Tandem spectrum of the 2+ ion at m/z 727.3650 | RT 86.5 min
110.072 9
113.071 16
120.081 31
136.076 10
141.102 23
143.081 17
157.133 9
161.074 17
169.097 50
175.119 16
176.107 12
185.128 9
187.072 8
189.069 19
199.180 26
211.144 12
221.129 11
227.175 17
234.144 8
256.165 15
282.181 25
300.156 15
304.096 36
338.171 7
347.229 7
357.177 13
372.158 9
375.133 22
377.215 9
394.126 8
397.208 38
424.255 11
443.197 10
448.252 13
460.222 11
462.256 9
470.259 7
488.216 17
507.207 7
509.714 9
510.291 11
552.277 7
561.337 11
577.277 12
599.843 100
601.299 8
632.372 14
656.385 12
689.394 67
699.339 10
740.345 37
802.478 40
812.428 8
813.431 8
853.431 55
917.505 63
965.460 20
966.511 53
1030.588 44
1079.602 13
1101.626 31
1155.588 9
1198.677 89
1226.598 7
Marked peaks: {"y(2) +SK": 234.14, "y(3) +L": 347.23, "y(4) +D": 462.26, "y(5) +D": 577.28, "y(6) +Y": 740.35, "y(7) +I": 853.43, "y(8) +I": 966.51, "y(9) +L": 1079.60, "b(2) +GM": 189.07, "b(3) +D": 304.10, "b(4) +A": 375.13, "b(5) +L": 488.22, "b(6) +I": 601.30, "a(2)": 161.07, "a(5)": 460.22, "internal-DAL": 300.16, "internal-YDD": 394.13, "internal-IYDD": 507.21, "imm Y": 136.08}
Plausible peptides:
#1 GMDALIIYDDLSK (prob. 0.99)
Mods: none
Elemental formula: C64H104N14O22S
Mass error: -1.1 ppm
Explained intensity: 27%
Cleavages seen: 10 of 12
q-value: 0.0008
Source protein: ATP synthase subunit alpha (atpA, A1B8N8)
Protein positions: 262-274
Order not shown by the fragments: G1-M2, S12-K13

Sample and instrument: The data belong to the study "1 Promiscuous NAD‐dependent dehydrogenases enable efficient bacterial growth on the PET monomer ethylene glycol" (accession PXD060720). Material from Paracoccus denitrificans SD1 was analysed. The sample: material: cells. Peptides were produced with trypsin as the protease. The spectra come from Orbitrap Exploris 480, and fragmentation was by HCD.